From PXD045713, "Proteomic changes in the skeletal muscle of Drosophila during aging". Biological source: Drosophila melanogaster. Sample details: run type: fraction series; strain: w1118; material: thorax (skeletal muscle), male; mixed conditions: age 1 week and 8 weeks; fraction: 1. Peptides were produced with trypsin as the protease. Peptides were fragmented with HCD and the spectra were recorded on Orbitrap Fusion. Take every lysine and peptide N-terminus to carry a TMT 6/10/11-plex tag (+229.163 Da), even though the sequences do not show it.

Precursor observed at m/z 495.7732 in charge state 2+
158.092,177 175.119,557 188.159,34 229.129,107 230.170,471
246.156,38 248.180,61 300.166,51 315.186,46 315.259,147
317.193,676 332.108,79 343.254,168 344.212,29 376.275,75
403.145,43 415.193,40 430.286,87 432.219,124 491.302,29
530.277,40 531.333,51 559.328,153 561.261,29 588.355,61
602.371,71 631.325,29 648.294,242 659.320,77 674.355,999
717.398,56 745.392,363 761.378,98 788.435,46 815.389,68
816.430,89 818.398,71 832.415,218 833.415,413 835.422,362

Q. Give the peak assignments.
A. 175.119 [y1 +R], 246.156 [y2 +A], 317.193 [y3 +A], 432.219 [y4 +D], 561.261 [y5 +E], 648.294 [y6 +S], 343.254 [b1 +I], 430.286 [b2 +S], 559.328 [b3 +E], 674.355 [b4 +D], 745.392 [b5 +A], 816.430 [b6 +A], 158.092 [y1-NH3], 229.129 [y2-NH3], 300.166 [y3-NH3], 415.193 [y4-NH3], 315.259 [a1], 531.333 [a3], 717.398 [a5], 788.435 [a6], 332.108 [SED internal], 403.145 [SEDA internal], 230.170 [cleaved tag]

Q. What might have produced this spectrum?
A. ISEDAAR
Probability: 99%
Alternative assignments: none

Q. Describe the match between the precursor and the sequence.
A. A theoretical m/z of 495.7745 puts the error at -2.6 ppm.